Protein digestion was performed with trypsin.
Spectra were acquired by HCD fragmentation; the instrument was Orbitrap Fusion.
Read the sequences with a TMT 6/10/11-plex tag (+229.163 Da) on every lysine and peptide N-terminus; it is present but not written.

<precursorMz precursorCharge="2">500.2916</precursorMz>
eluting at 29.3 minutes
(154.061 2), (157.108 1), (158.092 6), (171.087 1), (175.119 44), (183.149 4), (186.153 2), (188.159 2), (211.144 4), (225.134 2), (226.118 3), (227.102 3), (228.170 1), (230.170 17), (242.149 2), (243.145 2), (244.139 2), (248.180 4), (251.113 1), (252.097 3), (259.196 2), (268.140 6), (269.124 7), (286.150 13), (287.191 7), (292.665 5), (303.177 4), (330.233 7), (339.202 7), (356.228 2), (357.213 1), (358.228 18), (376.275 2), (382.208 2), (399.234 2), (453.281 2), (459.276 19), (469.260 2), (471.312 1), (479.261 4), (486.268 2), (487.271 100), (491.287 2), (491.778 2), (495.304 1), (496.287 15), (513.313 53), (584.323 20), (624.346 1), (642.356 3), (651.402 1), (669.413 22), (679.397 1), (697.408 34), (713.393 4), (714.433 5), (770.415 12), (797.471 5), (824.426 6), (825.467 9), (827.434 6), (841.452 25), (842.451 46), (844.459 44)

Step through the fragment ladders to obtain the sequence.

Precursor m/z 500.2916, charge 2+, neutral mass 998.569 Da.

y-ion ladder, read starting at the C-terminus, from H2O plus a proton (19.018):
y1 175.119: +156.101 = R
y2 303.177: +128.058 = Q
y4 513.313: +210.136 = a gap, perhaps L/I + P
y5 642.356: +129.043 = E
y6 713.393: +71.037 = A
Mass difference, last y ion to MH+: 286.18 = G with the terminal +229.16

b ladder (N-terminus first), start = proton (1.007):
b1 287.191: +286.184 = G with the terminal +229.16
b2 358.228: +71.037 = A
b3 487.271: +129.043 = E
b4 584.323: +97.052 = P
b5 697.408: +113.085 = L/I
b6 825.467: +128.059 = Q
Step from the last b ion to MH+ less water: 156.10 = R

The spectrum is assigned to GAEPLQR, calculated mass 998.571 Da. The masses do not tell L from I, so that choice is not read from the ladders.

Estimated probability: 0.99
Peak labels: 175.12 y1; 303.18 y2; 513.31 y4; 642.36 y5; 713.39 y6; 287.19 b1; 358.23 b2; 487.27 b3; 584.32 b4; 697.41 b5; 825.47 b6; 157.11 y1-H2O; 158.09 y1-NH3; 286.15 y2-NH3; 399.23 y3-NH3; 495.30 y4-H2O; 496.29 y4-NH3; 624.35 y5-H2O; 469.26 b3-H2O; 679.40 b5-H2O; 259.20 a1; 330.23 a2; 459.28 a3; 669.41 a5; 797.47 a6; 491.29 precursor-H2O^2; 491.78 precursor-NH3^2; 183.15 internal PL-CO; 211.14 internal PL; 227.10 internal EP; 242.15 internal LQ; 339.20 internal PLQ; 230.17 cleaved tag